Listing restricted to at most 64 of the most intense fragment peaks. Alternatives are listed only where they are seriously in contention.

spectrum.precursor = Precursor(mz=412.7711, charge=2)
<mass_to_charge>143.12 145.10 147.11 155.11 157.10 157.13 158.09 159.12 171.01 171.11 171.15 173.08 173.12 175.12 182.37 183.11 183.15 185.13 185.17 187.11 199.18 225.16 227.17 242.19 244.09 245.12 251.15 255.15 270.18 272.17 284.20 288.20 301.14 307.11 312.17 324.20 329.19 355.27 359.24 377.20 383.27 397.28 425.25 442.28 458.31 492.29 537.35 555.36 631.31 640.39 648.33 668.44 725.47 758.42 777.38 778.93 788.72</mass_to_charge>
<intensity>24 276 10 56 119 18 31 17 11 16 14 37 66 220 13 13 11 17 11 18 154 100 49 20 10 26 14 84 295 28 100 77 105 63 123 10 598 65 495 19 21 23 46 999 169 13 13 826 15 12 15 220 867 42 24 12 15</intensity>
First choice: VGLLIGPR - 0.99
Modifications: none
Molecular formula: C38H69N11O9
Precursor error: -0.4 ppm
Share of listed intensity explained: 73%
Cleavages seen: 7 of 7
Protein match: Splicing factor 1 (Sf1, Q64213)
Protein's organism: Mus musculus
Cleavage: one end was not made by the enzyme
Annotation:
175.12: y1
272.17: y2
329.19: y3
442.28: y4
555.36: y5
668.44: y6
725.47: y7
157.10: b2
270.18: b3
383.27: b4
158.09: y1-NH3
255.15: y2-NH3
312.17: y3-NH3
425.25: y4-NH3
242.19: a3
355.27: a4
143.12: internal-GL-CO
171.11: internal-GL
199.18: internal-LL-CO
227.17: internal-LL
284.20: internal-GLL
397.28: internal-GLLI

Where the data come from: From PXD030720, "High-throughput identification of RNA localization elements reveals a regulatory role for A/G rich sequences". Species of origin: Mus musculus. The protease here was trypsin. For these measurements the instrument was Q Exactive HF. These are deconvoluted peaks, so an ion of higher charge, the precursor included, can appear at its 1+ m/z.